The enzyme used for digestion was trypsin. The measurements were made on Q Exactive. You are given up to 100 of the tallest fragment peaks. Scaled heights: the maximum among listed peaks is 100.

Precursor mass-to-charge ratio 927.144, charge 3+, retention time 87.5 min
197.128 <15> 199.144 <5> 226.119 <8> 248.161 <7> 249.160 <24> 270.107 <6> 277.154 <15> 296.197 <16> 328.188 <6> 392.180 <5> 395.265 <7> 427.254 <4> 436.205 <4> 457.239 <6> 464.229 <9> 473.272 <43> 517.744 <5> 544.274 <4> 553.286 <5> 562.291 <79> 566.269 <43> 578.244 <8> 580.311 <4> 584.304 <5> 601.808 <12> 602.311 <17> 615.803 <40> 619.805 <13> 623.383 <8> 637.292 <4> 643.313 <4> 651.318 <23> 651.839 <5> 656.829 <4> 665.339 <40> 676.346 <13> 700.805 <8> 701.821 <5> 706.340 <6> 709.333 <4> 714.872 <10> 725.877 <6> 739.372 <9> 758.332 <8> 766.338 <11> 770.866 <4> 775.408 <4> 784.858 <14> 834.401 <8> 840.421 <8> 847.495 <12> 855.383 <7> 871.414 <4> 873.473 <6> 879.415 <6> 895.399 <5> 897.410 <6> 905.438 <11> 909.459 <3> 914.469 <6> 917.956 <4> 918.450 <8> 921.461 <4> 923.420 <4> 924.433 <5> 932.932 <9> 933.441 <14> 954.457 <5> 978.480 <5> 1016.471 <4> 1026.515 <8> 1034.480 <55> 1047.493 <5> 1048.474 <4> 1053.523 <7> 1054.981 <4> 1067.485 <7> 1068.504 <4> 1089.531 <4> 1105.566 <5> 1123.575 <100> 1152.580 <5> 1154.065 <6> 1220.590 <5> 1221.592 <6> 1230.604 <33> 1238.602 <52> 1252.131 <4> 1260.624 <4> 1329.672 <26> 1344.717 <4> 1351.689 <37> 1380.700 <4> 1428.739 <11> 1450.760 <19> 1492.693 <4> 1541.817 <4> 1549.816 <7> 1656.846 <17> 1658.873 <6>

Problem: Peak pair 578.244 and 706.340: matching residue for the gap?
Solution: The peaks are 128.096 apart, matching lysine (K) with residue mass 128.095.

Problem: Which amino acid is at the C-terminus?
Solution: Lysine, i.e. K.

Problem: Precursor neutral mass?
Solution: 2778.410 Da, found by subtracting 1.00728 from the m/z and multiplying the difference by 3.

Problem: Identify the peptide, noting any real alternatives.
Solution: YIDGEKQAEPVVVLDPVSTHEPQTK
ID confidence: 0.99

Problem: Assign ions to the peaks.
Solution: 248.161 y2 +TK; 473.272 y4 +PQ; 602.311 y5 +E; 739.372 y6 +H; 840.421 y7 +T; 464.229 y8++ +S; 1026.515 y9 +V; 1123.575 y10 +P; 562.291 y10++; 1238.602 y11 +D; 619.805 y11++; 1351.689 y12 +L; 676.346 y12++; 1450.760 y13 +V; 725.877 y13++; 1549.816 y14 +V; 775.408 y14++; 873.473 y16++ +PV; 1252.131 y23++; 277.154 b2 +YI; 392.180 b3 +D; 578.244 b5 +GE; 706.340 b6 +K; 834.401 b7 +Q; 905.438 b8 +A; 1034.480 b9 +E; 517.744 b9++; 566.269 b10++ +P; 1230.604 b11 +V; 615.803 b11++; 1329.672 b12 +V; 665.339 b12++; 1428.739 b13 +V; 714.872 b13++; 1541.817 b14 +L; 1656.846 b15 +D; 1154.065 b21++; 584.304 y5-H2O; 1105.566 y10-H2O; 553.286 y10-H2O++; 1220.590 y11-H2O; 1016.471 b9-H2O; 656.829 b12-NH3++; 249.160 a2; 921.461 prec-NH3+++; 197.128 internal PV; 199.144 internal VV; 226.119 internal PQ; 296.197 internal PVV; 328.188 internal VLD; 395.265 internal PVVV; 427.254 internal VVLD; 457.239 internal EKQA; 1221.592 y11-H2O isotope

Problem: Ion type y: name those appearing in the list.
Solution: y2, y4, y5, y6, y7, y8, y9, y10, y11, y12, y13, y14, y16 and y23.

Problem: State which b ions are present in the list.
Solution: b2, b3, b5, b6, b7, b8, b9, b10, b11, b12, b13, b14, b15 and b21.